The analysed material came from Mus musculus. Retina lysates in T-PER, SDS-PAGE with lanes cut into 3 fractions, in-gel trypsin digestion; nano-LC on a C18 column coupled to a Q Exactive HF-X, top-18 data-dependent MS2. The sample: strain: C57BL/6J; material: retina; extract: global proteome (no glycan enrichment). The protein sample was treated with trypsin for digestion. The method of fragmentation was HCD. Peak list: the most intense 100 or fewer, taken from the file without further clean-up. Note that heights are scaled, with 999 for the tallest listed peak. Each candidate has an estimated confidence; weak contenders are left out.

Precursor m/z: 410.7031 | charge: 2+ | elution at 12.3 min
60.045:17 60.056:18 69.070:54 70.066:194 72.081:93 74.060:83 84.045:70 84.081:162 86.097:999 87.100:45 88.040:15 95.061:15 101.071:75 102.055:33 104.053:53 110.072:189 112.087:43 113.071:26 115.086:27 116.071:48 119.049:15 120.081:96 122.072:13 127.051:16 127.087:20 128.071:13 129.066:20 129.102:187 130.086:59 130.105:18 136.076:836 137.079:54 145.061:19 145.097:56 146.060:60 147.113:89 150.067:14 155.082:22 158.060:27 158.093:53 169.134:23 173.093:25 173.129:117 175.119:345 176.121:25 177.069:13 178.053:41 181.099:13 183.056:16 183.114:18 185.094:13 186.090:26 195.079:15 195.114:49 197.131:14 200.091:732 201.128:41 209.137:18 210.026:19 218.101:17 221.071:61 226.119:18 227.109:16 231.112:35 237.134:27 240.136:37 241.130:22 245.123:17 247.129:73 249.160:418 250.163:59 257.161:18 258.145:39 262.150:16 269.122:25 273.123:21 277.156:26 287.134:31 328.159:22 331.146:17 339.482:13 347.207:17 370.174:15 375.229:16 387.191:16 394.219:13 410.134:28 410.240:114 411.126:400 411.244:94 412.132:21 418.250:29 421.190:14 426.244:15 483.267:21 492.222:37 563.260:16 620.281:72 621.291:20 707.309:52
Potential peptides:
  ISGAGMER [high, 99%]
Mods: none | Precursor error: +0.9 ppm | Intensity explained: 28% | Bonds covered: 5 of 7 | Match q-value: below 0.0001 | Protein match: Heterogeneous nuclear ribonucleoprotein M (Hnrnpm, Q9D0E1) | Protein's organism: Mus musculus
Peak labels: imm. S = 60.045 | imm. E-H2O = 84.045 | imm. L/I = 86.097 | imm. L/I isotope = 87.100 | imm. E = 102.055 | imm. M = 104.053 | imm. R-NH3 = 112.087 | y1-NH3 = 158.093 | a2 = 173.129 | y1 = 175.119 | y1 isotope = 176.121 | b2-H2O = 183.114 | b3-H2O = 240.136 | b3 = 258.145 | y2-NH3 = 287.134 | y4 = 492.222 | y5 = 563.260 | y6 = 620.281 | y7 = 707.309